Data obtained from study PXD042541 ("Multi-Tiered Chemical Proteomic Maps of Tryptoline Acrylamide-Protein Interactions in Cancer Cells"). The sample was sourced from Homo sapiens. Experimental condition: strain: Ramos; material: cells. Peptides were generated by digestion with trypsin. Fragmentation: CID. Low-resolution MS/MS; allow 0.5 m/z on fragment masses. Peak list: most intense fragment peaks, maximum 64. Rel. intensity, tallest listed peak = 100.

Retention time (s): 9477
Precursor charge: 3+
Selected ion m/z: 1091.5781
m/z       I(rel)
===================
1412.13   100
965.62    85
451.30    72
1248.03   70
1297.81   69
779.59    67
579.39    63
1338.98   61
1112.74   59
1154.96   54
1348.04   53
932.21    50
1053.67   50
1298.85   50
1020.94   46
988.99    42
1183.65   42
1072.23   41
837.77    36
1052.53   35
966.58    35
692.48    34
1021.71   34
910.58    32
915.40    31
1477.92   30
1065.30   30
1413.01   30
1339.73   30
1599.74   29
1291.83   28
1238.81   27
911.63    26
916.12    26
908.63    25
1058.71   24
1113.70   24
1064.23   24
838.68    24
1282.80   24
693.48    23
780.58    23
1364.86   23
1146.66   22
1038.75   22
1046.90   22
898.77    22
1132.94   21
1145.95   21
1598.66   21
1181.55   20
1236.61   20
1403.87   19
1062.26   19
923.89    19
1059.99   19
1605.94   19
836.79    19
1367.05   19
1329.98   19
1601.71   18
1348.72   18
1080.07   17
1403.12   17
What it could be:
#1 SGLAIVSQHDLDQLQADAINAFGESLQK[+304.2071] (secure)
Modifications: a TMTpro tag on K28; Precursor error: +3.5 ppm; Intensity explained: 56%; Protein: Nuclear pore complex protein Nup205 (NUP205, Q92621); Position in protein: 1950-1977; Measured neutral mass: 3271.712 Da; Residues whose order the peaks leave open: S1-V6, S7-D10, L11-D12, A16-A18
What each peak is: y1 = 451.30, y2 = 579.39, y3 = 692.48, y4 = 779.59, y4 M+1 = 780.58, y14²⁺ = 898.77, y5 = 908.63, b18²⁺ = 932.21, y6 = 965.62, y6 M+1 = 966.58, b19²⁺ = 988.99, b21-H2O²⁺ = 1072.23, y7 = 1112.74, y7 M+1 = 1113.70, y18²⁺ = 1132.94, b22²⁺ = 1154.96, y8 = 1183.65, b12 = 1236.61, b24-H2O²⁺ = 1238.81, b24²⁺ = 1248.03, y9 = 1297.81, y9 M+1 = 1298.85, b26²⁺ = 1348.04, b13 = 1364.86, y22²⁺ = 1367.05, b27²⁺ = 1412.13, b14 = 1477.92, b15 = 1605.94